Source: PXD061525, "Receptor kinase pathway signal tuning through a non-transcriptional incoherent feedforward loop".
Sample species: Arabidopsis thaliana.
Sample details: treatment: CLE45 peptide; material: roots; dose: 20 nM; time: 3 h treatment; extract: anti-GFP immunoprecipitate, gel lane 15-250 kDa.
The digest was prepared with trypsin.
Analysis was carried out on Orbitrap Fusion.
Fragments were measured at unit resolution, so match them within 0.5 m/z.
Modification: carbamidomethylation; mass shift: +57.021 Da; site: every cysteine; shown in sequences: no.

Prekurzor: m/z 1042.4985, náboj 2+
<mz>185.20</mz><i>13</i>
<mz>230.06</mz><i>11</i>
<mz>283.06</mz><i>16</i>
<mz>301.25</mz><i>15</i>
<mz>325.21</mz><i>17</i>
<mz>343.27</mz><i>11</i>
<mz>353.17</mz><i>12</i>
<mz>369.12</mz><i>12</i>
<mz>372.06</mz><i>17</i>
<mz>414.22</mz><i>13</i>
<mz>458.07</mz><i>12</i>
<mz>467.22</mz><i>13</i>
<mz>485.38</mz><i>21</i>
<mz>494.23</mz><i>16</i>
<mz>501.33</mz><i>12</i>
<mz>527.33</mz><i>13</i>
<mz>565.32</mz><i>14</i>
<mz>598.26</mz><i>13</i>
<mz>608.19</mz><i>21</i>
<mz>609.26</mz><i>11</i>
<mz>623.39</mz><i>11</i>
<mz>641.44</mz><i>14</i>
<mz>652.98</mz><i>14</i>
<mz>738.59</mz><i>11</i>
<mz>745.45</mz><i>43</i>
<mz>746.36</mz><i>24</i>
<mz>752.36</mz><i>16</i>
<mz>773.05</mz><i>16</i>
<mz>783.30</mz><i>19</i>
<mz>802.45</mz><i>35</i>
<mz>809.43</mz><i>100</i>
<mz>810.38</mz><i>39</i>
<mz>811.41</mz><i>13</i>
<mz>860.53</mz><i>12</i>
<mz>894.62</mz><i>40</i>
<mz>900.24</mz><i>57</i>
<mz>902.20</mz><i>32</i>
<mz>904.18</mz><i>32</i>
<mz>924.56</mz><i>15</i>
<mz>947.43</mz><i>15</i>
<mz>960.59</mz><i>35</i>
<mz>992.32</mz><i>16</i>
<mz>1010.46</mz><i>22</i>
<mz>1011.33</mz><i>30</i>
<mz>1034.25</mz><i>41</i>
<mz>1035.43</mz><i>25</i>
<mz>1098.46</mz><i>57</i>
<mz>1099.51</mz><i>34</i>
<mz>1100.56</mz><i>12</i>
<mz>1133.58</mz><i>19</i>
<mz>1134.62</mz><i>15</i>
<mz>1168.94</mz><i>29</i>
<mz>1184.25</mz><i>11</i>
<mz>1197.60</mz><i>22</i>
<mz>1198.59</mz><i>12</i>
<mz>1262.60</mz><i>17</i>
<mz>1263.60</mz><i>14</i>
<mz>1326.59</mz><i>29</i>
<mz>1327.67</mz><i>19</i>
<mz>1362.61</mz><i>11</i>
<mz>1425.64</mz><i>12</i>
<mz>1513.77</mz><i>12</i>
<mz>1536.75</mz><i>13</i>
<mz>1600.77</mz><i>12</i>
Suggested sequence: LAASAASSVEVSSDPFAM[+15.9949]EAK
Confidence: 0.99
Precursor error: +2.2 ppm | Backbone bonds with an ion: 13 of 20 | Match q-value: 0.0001 | Stretches of unproven order: L1-A2, A3-S4, P15-F16, M18-K21
Fragment matches:
  185.20 b2
  325.21 b4-H2O
  343.27 b4
  414.22 b5
  467.22 b6-H2O
  485.38 b6
  494.23 y4
  565.32 y5
  641.44 b8-H2O
  809.43 y7
  810.38 y7 M+1
  924.56 y8
  1011.33 y9
  1098.46 y10
  1099.51 y10 M+1
  1197.60 y11
  1198.59 y11 M+1
  1326.59 y12
  1327.67 y12 M+1
  1425.64 y13